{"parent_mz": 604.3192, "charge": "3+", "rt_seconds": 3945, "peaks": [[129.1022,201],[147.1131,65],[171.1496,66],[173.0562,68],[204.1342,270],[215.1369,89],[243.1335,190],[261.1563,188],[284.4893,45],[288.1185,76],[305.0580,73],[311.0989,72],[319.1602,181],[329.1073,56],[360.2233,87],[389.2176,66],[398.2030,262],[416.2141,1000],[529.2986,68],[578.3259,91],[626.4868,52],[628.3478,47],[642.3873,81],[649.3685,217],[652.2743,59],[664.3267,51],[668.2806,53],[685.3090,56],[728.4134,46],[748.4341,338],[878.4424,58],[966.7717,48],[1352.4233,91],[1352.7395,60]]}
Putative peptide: VVENNELELEIIPN(+0.98)GK [0.99]
Modified residues: deamidation on N14 | Molecular formula: C79H131N19O29 | Calculated monoisotopic mass: 1809.9360 Da | Precursor error: -0.1 ppm | Intensity explained: 60% | Cleavages seen: 8 of 15 | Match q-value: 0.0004 | From protein: UTP--glucose-1-phosphate uridylyltransferase (SMACR_04810, A0A8S8ZWD4) | Location: 351-366 | Species: Sordaria macrospora | Order taken from the database: V1-N5, L7-E10
Annotation: 147.1131 = y1; 204.1342 = y2; 319.1602 = y3; 416.2141 = y4; 529.2986 = y5; 642.3873 = y6; 628.3478 = y11++; 685.3090 = b6; 129.1022 = y1-H2O; 398.2030 = y4-H2O; 668.2806 = b6-NH3; 171.1496 = a2; 173.0562 = int(N(+0.98)G); 215.1369 = int(EL-CO); 243.1335 = int(EL)

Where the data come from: The sample is from Sordaria macrospora. The digesting enzyme was trypsin. Acquisition details: instrument Q Exactive HF, fragmentation HCD.